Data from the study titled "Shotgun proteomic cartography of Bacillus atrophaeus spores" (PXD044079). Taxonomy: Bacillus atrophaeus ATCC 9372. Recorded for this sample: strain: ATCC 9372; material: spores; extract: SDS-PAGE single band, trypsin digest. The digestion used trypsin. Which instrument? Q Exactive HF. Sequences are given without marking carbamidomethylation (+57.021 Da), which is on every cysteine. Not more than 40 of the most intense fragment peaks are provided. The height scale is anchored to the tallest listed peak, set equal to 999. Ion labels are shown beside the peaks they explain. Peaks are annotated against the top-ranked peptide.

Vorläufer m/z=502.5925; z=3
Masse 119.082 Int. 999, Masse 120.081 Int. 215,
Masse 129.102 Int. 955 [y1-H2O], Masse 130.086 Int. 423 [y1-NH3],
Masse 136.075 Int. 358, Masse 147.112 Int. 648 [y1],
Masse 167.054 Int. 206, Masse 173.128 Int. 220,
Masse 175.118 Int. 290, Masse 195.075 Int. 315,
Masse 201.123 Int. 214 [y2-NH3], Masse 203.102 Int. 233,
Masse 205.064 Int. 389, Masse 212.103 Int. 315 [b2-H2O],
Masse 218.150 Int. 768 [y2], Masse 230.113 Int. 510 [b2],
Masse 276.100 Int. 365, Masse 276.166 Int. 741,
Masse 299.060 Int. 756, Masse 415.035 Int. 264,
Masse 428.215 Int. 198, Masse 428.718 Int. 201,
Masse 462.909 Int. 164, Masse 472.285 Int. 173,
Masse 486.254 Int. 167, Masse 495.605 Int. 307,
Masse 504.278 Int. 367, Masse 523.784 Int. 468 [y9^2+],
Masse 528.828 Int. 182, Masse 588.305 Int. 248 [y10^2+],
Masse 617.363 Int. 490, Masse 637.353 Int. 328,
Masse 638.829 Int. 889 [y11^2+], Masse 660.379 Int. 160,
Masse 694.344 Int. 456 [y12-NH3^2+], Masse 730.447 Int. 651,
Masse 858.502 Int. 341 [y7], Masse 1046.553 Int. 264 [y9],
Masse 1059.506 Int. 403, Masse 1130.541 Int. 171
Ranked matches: {"TQTEGMLRELEAK": "99%"}
Mass error: +0.1 ppm
Bond coverage: 6 of 12
Organism: Bacillus atrophaeus
Measured neutral mass: 1504.756 Da